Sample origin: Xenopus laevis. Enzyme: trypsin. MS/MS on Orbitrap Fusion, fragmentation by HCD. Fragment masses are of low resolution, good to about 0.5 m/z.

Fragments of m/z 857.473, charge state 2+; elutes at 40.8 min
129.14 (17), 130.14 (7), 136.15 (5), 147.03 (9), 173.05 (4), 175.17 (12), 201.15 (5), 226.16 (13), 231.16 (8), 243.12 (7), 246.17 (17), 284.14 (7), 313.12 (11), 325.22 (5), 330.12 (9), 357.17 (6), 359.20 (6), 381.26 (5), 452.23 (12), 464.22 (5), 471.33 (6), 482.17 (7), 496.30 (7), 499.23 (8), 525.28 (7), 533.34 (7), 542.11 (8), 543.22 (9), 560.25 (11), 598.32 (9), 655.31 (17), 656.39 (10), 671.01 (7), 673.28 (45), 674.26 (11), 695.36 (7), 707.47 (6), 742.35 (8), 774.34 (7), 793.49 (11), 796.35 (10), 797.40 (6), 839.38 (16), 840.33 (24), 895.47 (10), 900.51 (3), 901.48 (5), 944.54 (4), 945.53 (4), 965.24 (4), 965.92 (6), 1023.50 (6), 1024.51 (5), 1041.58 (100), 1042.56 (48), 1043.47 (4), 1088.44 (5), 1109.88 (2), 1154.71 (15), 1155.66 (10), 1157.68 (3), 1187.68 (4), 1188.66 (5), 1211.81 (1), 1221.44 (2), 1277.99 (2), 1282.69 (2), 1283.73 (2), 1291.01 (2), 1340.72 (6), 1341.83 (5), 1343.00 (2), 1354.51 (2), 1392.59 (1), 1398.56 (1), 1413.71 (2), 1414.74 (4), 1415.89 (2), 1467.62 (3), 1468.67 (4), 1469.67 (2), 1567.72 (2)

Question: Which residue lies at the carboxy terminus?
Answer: K, that is, lysine.

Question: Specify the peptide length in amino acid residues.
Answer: 16 residues.

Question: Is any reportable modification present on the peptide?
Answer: Negative.

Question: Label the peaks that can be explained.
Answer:
y1: 147.03
y2: 246.17
y5: 533.34
y7: 774.34
y9: 944.54
y10: 1041.58
y11: 1154.71
y12: 1282.69
b2: 231.16
b5: 560.25
b6: 673.28
b14: 1468.67
b15: 1567.72
y1-H2O: 129.14
y3-H2O: 357.17
y10-H2O: 1023.50
b5-H2O: 542.11
b5-NH3: 543.22
b6-H2O: 655.31
a7: 742.35
b6+i: 674.26
y10+i: 1042.56
y11+i: 1155.66
y12+i: 1283.73
b14+i: 1469.67

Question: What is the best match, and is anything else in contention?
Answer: TESNKIPGLLQSAEVK
Estimated confidence: 0.99

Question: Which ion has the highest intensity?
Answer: m/z 1041.58 is due to y10, that is, the last 10 residues (PGLLQSAEVK), charge 1+.

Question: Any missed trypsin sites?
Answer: Cleavage was missed after K5, for a total of 1.

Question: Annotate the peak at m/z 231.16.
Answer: It is b2 at m/z 231.16: the first 2 residues (TE), charge 1+.